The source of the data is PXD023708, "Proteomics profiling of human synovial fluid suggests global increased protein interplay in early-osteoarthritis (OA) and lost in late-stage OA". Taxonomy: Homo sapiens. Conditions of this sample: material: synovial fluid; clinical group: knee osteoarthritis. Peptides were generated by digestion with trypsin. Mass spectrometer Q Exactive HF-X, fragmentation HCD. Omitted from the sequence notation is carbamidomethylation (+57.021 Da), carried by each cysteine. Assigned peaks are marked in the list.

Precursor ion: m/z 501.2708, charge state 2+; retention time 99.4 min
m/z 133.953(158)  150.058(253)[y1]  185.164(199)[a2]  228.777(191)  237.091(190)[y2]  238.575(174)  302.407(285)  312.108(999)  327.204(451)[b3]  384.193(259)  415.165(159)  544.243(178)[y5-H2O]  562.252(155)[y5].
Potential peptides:
1) VINLPLDSM: 99%
PTMs: none | Chemical formula: C44H76N10O14S | Matched intensity: 39% | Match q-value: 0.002 | From protein: N-acetylmuramoyl-L-alanine amidase (PGLYRP2, Q96PD5) | Order not fixed by the main ion series: V1-N3, P5-D7